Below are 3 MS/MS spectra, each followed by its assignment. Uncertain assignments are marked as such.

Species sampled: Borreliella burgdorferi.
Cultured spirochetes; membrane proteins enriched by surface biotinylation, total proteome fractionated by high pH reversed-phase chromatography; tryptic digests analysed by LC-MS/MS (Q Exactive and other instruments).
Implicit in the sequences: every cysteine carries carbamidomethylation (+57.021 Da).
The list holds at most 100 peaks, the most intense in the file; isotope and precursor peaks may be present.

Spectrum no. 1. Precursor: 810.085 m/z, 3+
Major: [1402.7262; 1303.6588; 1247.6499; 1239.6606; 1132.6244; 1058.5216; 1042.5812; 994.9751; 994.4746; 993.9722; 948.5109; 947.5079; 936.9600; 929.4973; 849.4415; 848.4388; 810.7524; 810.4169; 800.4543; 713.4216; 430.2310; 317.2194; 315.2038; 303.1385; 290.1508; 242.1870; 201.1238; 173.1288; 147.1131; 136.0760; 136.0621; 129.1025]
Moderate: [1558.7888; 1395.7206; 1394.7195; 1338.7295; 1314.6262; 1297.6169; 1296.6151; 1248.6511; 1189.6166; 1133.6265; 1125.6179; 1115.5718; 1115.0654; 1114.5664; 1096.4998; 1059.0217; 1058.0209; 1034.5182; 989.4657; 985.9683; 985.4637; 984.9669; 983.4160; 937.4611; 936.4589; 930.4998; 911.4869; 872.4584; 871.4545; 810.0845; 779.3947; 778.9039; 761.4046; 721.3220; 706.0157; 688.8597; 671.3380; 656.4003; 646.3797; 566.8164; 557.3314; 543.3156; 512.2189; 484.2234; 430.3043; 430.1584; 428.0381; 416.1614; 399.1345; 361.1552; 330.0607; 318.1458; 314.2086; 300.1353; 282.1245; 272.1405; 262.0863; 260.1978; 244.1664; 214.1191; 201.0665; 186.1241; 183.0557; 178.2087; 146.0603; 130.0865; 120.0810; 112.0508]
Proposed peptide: SIIKN[Deamidated]GQEYFDGKVSDSELGIK
Probability: 90%
Fragment ions:
* 120.0810 = imm F
* 129.1025 = y1-H2O+
* 130.0865 = y1-NH3+
* 136.0760 = imm Y
* 147.1131 = y1+
* 173.1288 = a2+
* 186.1241 = internal GK
* 201.1238 = b2+
* 242.1870 = y2-H2O+
* 260.1978 = y2+
* 314.2086 = b3+
* 315.2038 = internal KVS
* 317.2194 = y3+
* 430.1584 = internal N[Deamidated]GQE
* 430.2310 = internal KVSD
* 430.3043 = y4+
* 557.3314 = b5+
* 566.8164 = y11++
* 646.3797 = y6+
* 688.8597 = y13-H2O++
* 761.4046 = y7+
* 779.3947 = y14++
* 810.0845 = prec+++
* 810.4169 = prec+++ iso1
* 810.7524 = prec+++ iso2
* 848.4388 = y8+
* 849.4415 = y8+ iso1
* 871.4545 = b8+
* 872.4584 = b8+ iso1
* 929.4973 = y9-H2O+
* 930.4998 = y9-H2O+ iso1
* 936.4589 = y17++
* 936.9600 = y17++ iso1
* 937.4611 = y17++ iso2
* 947.5079 = y9+
* 948.5109 = y9+ iso1
* 984.9669 = y18-H2O++
* 985.4637 = y18-NH3++
* 985.9683 = y18-NH3++ iso1
* 993.9722 = y18++
* 994.4746 = y18++ iso1
* 994.9751 = y18++ iso2
* 1034.5182 = b9+
* 1058.0209 = y19++
* 1058.5216 = y19++ iso1
* 1059.0217 = y19++ iso2
* 1114.5664 = y20++
* 1115.0654 = y20++ iso1
* 1115.5718 = y20++ iso2
* 1132.6244 = y11+
* 1133.6265 = y11+ iso1
* 1247.6499 = y12+
* 1248.6511 = y12+ iso1
* 1296.6151 = b11+
* 1297.6169 = b11+ iso1
* 1394.7195 = y13+
* 1395.7206 = y13+ iso1

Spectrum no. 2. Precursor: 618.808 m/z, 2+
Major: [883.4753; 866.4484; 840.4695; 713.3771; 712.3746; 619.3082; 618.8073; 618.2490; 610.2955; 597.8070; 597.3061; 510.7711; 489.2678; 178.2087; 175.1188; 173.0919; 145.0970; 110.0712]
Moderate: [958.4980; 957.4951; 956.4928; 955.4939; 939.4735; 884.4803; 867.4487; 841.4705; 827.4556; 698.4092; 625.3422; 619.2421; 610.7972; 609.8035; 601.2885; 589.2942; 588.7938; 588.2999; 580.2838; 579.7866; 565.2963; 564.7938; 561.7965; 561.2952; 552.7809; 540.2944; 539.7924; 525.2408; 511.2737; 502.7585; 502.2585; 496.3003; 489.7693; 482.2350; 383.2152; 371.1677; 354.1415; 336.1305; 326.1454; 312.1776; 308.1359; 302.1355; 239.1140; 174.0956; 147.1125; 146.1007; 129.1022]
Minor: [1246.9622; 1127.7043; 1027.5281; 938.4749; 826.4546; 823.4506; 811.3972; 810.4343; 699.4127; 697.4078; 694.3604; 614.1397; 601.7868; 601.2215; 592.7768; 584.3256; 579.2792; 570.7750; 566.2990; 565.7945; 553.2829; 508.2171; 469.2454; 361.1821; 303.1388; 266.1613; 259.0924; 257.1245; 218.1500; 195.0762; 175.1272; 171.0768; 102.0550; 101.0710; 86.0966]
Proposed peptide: [Acetyl]-DTHKSEIAHR isolated at M+1
Probability: 99%
Fragment ions:
* 86.0966 = imm L/I
* 102.0550 = imm E
* 110.0712 = imm H
* 175.1188 = y1+
* 259.0924 = b2+
* 312.1776 = y2+
* 383.2152 = y3+
* 482.2350 = internal HKSE
* 489.2678 = y8++
* 489.7693 = y8++ iso1
* 496.3003 = y4+
* 539.7924 = y9++
* 540.2944 = y9++ iso1
* 609.8035 = prec-NH3++
* 610.2955 = prec-NH3++ iso1
* 610.7972 = prec-NH3++ iso2
* 625.3422 = y5+
* 694.3604 = y6-H2O+
* 712.3746 = y6+
* 713.3771 = y6+ iso1
* 823.4506 = y7-NH3+
* 840.4695 = y7+
* 841.4705 = y7+ iso1

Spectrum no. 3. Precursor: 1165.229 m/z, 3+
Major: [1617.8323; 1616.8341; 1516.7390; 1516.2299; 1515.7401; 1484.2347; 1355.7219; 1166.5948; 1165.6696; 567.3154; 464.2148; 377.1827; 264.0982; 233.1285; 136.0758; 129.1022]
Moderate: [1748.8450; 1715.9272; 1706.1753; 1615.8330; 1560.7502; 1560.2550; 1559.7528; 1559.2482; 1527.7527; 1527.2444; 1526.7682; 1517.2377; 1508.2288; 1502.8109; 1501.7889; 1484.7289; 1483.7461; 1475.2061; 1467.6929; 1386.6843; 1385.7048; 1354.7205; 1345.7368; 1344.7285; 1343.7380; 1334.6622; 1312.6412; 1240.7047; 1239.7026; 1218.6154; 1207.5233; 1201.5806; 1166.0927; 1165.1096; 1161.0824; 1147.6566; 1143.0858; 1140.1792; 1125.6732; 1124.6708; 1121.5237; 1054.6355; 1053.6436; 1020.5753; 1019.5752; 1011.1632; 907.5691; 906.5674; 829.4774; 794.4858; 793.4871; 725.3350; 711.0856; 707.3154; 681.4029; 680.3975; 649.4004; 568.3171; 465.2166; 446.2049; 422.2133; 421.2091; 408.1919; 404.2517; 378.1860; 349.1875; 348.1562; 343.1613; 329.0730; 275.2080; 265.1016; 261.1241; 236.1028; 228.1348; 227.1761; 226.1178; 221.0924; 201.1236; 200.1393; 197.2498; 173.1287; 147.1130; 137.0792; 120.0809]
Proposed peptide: [Acetyl]-GYLSPYFSTNKENM[Oxidation]SVN[Deamidated]FDDAFILIYEKK isolated at M+1
Probability: 55%
Also possible: [Acetyl]-GYLSPYFSTNKEN[Deamidated]M[Oxidation]SVNFDDAFILIYEKK isolated at M+1, probability 30%; [Acetyl]-GYLSPYFSTN[Deamidated]KENM[Oxidation]SVNFDDAFILIYEKK isolated at M+1, probability 10%
Fragment ions, taking the likeliest candidate:
* 120.0809 = imm F
* 129.1022 = y1-H2O+
* 136.0758 = imm Y
* 137.0792 = imm Y iso1
* 147.1130 = y1+
* 275.2080 = y2+
* 348.1562 = internal SPY
* 404.2517 = y3+
* 408.1919 = internal PYF
* 421.2091 = internal YEK
* 567.3154 = y4+
* 568.3171 = y4+ iso1
* 680.3975 = y5+
* 681.4029 = y5+ iso1
* 793.4871 = y6+
* 794.4858 = y6+ iso1
* 906.5674 = y7+
* 907.5691 = y7+ iso1
* 1053.6436 = y8+
* 1054.6355 = y8+ iso1
* 1124.6708 = y9+
* 1125.6732 = y9+ iso1
* 1161.0824 = y19++
* 1239.7026 = y10+
* 1240.7047 = y10+ iso1
* 1354.7205 = y11+
* 1355.7219 = y11+ iso1
* 1385.7048 = y23++
* 1483.7461 = y25-CH4SO++
* 1484.2347 = y25-CH4SO++ iso1
* 1484.7289 = y25-CH4SO++ iso2
* 1501.7889 = y12+
* 1502.8109 = y12+ iso1
* 1515.7401 = y25++
* 1516.2299 = y25++ iso1
* 1516.7390 = y25++ iso2
* 1517.2377 = y25++ iso3
* 1527.2444 = y26-CH4SO++
* 1527.7527 = y26-CH4SO++ iso1
* 1559.2482 = y26++
* 1559.7528 = y26++ iso1
* 1560.2550 = y26++ iso2
* 1560.7502 = y26++ iso3
* 1616.8341 = y13+
* 1617.8323 = y13+ iso1
* 1715.9272 = y14+